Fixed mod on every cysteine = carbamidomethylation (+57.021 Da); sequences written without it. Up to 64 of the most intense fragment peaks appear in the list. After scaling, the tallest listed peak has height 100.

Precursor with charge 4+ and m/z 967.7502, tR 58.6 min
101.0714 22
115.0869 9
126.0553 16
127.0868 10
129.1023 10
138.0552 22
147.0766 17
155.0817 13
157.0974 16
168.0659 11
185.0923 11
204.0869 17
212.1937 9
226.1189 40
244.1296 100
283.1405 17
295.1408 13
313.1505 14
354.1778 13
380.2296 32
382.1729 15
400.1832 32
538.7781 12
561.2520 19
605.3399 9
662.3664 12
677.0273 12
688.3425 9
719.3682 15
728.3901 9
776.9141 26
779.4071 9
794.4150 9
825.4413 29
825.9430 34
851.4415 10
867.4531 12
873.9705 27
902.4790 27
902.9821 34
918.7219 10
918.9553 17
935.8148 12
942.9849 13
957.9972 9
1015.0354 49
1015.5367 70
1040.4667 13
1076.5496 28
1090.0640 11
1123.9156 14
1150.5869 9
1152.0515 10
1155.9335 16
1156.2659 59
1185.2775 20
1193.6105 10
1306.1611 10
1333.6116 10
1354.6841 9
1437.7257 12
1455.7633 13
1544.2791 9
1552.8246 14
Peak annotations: y8 794.4150, y9 851.4415, y11 1076.5496, y11++ 538.7781, y15 1455.7633, y15++ 728.3901, y16 1552.8246, y16++ 776.9141, y17++ 825.4413, y18++ 873.9705, y19++ 902.4790, y21++ 1015.0354, y21+++ 677.0273, y25++ 1193.6105, y27++ 1306.1611, y28++ 1354.6841, y29+++ 935.8148, y32++ 1544.2791, y35+++ 1123.9156, y36+++ 1156.2659, y37+++ 1185.2775, y1-H2O 129.1023, y2-NH3 244.1296, y20-NH3++ 957.9972, int. PG-CO 127.0868, int. PG 155.0817, int. SP-CO 157.0974, int. SP 185.0923, int. PQ 226.1189, int. PQG 283.1405, int. QPQ 354.1778, int. PPGK 380.2296, int. PPGKPQ 605.3399, Q immonium 101.0714, y17++ isotope 825.9430, y19++ isotope 902.9821, y21++ isotope 1015.5367
Putative peptide: SARSPPGKPQGPPPQGGN[+0.9840]QPQGPPPPPGKPQGPPPQGGNK
ID confidence: 35%
Other possibilities: SARSPPGKPQGPPPQGGNQ[+0.9840]PQGPPPPPGKPQGPPPQGGNK (30%); SARSPPGKPQGPPPQ[+0.9840]GGNQPQGPPPPPGKPQGPPPQGGNK (10%); SARSPPGKPQGPPPQGGNQPQ[+0.9840]GPPPPPGKPQGPPPQGGNK (10%)
Positional isomers that this scan does not fully resolve.
Organism: Homo sapiens

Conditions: The biological material was derived from Homo sapiens. Experimental condition: material: stimulated saliva; extract: LysC and trypsin digest; method: nano-LC C18 reversed phase, Q Exactive HF, top12 DDA HCD. The experiment used HCD for fragmentation.